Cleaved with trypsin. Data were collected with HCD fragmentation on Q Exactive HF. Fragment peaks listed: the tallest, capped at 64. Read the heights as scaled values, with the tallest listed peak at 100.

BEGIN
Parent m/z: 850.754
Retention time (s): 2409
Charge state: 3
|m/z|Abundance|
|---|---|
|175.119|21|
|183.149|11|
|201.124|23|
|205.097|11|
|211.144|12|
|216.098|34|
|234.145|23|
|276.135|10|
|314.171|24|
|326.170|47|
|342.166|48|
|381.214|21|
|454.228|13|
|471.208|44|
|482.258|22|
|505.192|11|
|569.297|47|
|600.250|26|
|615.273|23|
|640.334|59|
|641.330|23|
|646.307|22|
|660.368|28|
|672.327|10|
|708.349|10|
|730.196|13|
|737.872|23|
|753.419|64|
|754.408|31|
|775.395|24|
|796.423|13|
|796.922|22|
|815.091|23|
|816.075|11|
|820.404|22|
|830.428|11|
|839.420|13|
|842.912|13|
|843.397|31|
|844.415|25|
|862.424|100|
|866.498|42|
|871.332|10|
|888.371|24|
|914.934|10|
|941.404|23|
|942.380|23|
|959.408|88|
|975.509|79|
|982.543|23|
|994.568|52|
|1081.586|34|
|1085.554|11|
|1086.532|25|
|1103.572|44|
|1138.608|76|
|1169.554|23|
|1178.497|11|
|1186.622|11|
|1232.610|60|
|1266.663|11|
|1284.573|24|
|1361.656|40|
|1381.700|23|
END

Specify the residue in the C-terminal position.
That is lysine (K).

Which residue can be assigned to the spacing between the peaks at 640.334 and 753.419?
gap=113.085; residue=leucine or isoleucine (L/I); residue mass=113.084

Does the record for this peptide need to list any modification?
No, nothing to report.

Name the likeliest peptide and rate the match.
SQENKGEDAPLDQGSGAILASTFSK (99%)

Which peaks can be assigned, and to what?
int PL-CO 183.149; int PL 211.144; b2 216.098; y2 234.145; int PLD 326.170; y3 381.214; int PLDQ 454.228; b9-H2O^2+ 471.208; y4 482.258; y5 569.297; y6 640.334; y7 753.419; y16^2+ 796.423; y16^2+ isotope 796.922; y8 866.498; b8-NH3 871.332; b8 888.371; b9-H2O 941.404; b9-NH3 942.380; b9 959.408; y10 994.568; y11 1081.586; y22^2+ 1103.572; y12 1138.608; b11 1169.554; y13 1266.663; b12 1284.573; y14 1381.700

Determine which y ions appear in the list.
y2, y3, y4, y5, y6, y7, y8, y10, y11, y12, y13, y14, y16 and y22.